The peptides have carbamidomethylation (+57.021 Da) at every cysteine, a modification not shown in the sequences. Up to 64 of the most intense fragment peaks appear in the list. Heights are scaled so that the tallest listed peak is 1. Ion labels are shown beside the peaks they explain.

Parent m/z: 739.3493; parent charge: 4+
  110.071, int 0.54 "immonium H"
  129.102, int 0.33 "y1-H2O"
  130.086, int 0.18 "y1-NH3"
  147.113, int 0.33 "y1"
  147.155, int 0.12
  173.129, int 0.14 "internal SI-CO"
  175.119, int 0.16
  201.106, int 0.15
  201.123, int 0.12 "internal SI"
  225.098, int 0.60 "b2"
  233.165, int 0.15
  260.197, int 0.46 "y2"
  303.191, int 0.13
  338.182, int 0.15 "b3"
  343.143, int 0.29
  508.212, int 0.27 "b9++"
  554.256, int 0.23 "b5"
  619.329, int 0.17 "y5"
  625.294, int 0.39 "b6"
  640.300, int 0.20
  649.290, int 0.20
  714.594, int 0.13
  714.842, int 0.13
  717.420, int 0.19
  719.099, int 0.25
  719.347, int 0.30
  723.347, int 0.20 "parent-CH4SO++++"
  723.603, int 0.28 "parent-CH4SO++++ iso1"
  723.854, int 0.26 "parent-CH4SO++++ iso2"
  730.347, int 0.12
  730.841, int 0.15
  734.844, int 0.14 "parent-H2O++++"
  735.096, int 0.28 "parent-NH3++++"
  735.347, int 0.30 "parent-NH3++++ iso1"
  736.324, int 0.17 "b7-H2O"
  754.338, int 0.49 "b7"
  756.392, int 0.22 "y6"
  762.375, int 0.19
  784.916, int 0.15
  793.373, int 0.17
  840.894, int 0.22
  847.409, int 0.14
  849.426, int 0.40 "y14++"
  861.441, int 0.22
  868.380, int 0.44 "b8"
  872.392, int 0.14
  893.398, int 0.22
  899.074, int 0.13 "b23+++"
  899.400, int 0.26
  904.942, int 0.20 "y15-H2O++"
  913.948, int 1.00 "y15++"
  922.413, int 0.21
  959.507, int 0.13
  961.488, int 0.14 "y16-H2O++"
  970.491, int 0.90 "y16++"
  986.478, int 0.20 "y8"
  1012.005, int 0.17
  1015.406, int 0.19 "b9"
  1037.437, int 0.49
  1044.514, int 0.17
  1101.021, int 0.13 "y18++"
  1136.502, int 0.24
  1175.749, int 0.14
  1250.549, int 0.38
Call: HSISEAENM[Oxidation]LEELRGQQTEHETEIK 99%
Mods: oxidation on M9
Mass error: -1.4 ppm
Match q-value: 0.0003
Protein match: Structural maintenance of chromosomes protein 4 (SMC4, Q12267)
Protein positions: 496-520
Taxon: Saccharomyces cerevisiae
Measured neutral mass: 2953.368 Da
Residues whose order the peaks leave open: H1-S2, S4-E5, E12-Q17, T18-E19, E21-E23

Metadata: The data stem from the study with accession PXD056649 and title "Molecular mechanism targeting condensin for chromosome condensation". The material is from Saccharomyces cerevisiae. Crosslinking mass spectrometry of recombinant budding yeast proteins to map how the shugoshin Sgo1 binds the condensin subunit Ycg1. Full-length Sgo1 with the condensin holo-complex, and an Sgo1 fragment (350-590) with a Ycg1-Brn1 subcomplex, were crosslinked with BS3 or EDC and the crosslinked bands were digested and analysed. Experimental condition: material: recombinant full-length Sgo1 with condensin holo-complex; treatment: BS3 crosslinking; extract: gel band, GluC then trypsin digest. Digestion: trypsin. Measurements were performed with Orbitrap Fusion Lumos as the instrument.